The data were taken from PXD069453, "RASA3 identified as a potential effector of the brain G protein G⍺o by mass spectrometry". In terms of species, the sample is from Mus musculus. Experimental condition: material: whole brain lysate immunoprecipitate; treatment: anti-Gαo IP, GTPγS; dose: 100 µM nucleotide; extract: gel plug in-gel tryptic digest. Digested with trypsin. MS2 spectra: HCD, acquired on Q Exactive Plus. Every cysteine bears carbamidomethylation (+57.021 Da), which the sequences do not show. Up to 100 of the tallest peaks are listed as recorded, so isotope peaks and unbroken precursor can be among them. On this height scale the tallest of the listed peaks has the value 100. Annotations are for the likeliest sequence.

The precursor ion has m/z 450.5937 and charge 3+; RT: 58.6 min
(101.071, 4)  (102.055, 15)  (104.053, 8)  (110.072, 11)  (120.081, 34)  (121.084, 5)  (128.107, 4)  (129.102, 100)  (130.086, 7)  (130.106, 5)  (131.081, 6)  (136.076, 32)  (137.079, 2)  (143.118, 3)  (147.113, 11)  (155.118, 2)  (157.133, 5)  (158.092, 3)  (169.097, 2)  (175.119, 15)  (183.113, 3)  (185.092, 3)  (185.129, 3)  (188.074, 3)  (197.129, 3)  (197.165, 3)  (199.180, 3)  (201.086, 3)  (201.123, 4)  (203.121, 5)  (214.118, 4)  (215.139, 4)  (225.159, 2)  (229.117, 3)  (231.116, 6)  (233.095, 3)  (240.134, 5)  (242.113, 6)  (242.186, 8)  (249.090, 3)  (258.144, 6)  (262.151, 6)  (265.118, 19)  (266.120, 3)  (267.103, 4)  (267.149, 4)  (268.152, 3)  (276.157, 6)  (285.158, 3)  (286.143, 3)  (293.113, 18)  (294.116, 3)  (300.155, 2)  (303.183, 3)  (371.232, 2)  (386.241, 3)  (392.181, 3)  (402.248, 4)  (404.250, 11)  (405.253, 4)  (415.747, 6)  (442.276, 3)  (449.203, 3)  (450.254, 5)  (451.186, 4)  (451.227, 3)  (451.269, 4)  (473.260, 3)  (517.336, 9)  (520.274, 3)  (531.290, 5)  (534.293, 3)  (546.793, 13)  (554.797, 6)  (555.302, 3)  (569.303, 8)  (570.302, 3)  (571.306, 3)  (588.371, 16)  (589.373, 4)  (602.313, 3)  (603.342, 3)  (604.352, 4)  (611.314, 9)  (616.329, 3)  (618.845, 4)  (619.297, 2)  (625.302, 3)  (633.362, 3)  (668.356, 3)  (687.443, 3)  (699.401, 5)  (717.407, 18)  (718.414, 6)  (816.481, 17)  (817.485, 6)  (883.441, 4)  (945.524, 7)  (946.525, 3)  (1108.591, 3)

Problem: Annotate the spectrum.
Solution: [(147.113, "y1"), (276.157, "y2"), (404.250, "y3"), (517.336, "y4"), (588.371, "y5"), (717.407, "y6"), (816.481, "y7"), (945.524, "y8"), (1108.591, "y9"), (554.797, "y9^2"), (618.845, "y10^2"), (242.186, "b2"), (534.293, "b4"), (633.362, "b5"), (129.102, "y1-18"), (130.086, "y1-17"), (258.144, "y2-18"), (386.241, "y3-18"), (699.401, "y6-18"), (225.159, "b2-17"), (616.329, "b5-17"), (300.155, "VEA internal"), (392.181, "YEV internal"), (520.274, "KYEV internal"), (102.055, "Imm-E"), (136.076, "Imm-Y"), (130.106, "y1-18 M+1"), (137.079, "Imm-Y M+1"), (405.253, "y3 M+1"), (555.302, "y9^2 M+1"), (589.373, "y5 M+1"), (718.414, "y6 M+1"), (817.485, "y7 M+1"), (946.525, "y8 M+1")]

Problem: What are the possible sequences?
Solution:
1) LKYEVEALKEK (secure)